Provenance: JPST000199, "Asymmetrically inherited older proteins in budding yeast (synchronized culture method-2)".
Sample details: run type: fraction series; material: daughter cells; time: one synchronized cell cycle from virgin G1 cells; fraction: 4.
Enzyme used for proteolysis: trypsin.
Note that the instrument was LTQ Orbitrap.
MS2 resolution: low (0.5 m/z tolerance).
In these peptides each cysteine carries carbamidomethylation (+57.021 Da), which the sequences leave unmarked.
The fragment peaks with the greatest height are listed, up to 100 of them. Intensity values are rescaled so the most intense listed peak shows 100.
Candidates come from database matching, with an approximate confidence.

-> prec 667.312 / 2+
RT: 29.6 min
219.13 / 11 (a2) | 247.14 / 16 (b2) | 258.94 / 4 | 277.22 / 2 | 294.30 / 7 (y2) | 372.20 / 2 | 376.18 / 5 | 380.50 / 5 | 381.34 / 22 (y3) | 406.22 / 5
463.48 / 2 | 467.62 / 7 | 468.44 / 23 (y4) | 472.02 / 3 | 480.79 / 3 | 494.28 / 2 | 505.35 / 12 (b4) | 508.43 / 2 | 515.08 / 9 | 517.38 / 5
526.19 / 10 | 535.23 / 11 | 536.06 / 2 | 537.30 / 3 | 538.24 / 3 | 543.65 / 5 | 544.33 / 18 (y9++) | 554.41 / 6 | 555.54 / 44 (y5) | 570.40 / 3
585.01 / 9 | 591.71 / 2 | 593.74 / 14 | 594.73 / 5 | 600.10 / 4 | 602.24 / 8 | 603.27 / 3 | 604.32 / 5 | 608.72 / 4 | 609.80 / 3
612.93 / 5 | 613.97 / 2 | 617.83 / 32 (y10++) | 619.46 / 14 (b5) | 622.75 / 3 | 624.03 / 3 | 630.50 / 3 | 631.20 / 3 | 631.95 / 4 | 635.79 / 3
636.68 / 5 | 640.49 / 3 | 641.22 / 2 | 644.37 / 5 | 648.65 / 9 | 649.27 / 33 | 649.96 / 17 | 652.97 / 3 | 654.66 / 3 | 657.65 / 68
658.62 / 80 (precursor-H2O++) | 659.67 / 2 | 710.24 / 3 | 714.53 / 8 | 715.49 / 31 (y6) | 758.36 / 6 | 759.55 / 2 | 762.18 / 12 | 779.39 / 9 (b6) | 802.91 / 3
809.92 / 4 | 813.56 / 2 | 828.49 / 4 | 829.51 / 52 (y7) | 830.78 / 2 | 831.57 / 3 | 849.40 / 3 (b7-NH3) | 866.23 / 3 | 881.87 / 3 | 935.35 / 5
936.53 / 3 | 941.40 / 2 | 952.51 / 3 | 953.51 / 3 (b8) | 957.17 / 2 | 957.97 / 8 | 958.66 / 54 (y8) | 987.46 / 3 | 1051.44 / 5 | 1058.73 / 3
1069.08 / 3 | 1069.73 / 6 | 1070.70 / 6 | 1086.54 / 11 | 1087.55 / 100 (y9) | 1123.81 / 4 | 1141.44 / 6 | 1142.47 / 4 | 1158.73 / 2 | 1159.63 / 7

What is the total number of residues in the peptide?
Residues: 11.

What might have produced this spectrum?
VFEENCSSSLR[Label:13C(6)] - very strong, 99%